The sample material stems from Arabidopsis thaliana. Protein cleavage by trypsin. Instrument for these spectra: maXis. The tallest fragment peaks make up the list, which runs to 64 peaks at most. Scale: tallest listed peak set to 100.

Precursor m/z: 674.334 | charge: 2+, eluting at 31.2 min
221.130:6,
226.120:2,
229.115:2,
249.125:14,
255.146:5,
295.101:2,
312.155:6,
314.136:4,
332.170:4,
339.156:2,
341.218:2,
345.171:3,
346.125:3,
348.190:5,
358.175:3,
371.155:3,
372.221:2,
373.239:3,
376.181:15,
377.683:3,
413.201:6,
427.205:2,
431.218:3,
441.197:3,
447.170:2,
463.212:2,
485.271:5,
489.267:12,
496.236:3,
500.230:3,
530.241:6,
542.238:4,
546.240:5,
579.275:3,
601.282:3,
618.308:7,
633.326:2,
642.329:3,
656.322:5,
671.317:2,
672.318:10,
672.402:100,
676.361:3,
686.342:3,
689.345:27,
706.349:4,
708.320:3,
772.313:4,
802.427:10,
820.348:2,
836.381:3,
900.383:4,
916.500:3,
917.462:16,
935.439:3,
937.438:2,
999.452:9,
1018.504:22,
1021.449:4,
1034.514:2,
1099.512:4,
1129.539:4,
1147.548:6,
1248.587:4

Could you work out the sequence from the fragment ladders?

For the precursor at m/z 674.334 in charge state 2+, the neutral mass is 1346.653 Da.

y series, C-terminal residue first, counted from water plus a proton (19.018):
y 376.181: +357.163 = an open gap
y 489.267: +113.086 = L/I
y 618.308: +129.041 = E
y 689.345: +71.037 = A
y 802.427: +113.082 = L/I
y 917.462: +115.035 = D
y 1018.504: +101.042 = T
y 1147.548: +129.044 = E
y 1248.587: +101.039 = T
MH+ minus the last y ion: 99.07 = V

b ions: N-terminus first, starting mass one proton (1.007):
b 431.218: +430.211 = an open gap
b 546.240: +115.022 = D

These singly charged ions give only part of the sequence: VTETDLAEL<357.163>. L is written for L/I.

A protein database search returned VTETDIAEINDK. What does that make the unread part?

357.163: NDK, 357.165 by calculation
Total: 1346.657 Da calculated, 1346.653 Da from the precursor.

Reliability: 0.99
Labelled peaks: b3-H2O+ (312.155) | y6++ (345.171) | internal ETD (346.125) | y3-H2O+ (358.175) | y3+ (376.181) | b4-H2O+ (413.201) | b4+ (431.218) | internal TETD (447.170) | y4+ (489.267) | b5+ (546.240) | y5-NH3+ (601.282) | y5+ (618.308) | y6-NH3+ (672.318) | y6+ (689.345) | y7+ (802.427) | y8+ (917.462) | y9+ (1018.504) | y10-H2O+ (1129.539) | y10+ (1147.548) | y11+ (1248.587)